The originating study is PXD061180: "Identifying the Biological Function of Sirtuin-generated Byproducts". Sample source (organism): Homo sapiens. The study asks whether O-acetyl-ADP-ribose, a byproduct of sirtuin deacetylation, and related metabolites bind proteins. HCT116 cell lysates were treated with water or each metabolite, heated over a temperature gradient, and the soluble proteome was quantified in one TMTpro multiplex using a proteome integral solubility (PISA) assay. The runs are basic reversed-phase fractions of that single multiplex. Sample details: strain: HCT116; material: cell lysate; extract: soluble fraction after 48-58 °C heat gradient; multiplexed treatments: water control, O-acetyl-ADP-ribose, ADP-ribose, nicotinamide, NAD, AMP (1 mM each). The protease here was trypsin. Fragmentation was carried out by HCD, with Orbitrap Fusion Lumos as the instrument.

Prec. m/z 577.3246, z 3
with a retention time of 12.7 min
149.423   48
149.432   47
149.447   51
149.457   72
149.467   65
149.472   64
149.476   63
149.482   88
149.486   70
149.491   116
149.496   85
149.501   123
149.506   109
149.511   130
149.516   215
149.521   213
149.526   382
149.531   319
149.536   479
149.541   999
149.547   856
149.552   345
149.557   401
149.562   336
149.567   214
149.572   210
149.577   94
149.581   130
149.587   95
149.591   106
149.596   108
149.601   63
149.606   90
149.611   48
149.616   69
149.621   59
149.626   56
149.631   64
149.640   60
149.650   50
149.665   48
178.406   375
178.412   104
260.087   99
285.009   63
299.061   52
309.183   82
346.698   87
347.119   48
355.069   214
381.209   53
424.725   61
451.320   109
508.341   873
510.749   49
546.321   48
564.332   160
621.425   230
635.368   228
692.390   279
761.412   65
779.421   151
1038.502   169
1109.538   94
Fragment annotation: y1+ +K[+304.2071] 451.320; y2+ +G 508.341; y3+ +L 621.425; b3+ +[+304.2071]-GTT 564.332; b4+ +A 635.368; b5+ +G 692.390; b6+ +S 779.421; b9+ +SGD 1038.502; b10+ +A 1109.538; b3-H2O+ 546.321; b6-H2O+ 761.412; SGD internal 260.087; SSGD internal 347.119
Putative peptide: [+304.2071]-GTTAGSSGDALGK[+304.2071]
Reliability: 0.99
Mods: a TMTpro tag on the N-terminus and a TMTpro tag on K13 | Molecular formula: C60[13C]14H126N16[15N]4O26 | Protein: Transcription factor E2-alpha (TCF3, P15923) | Taxon: Homo sapiens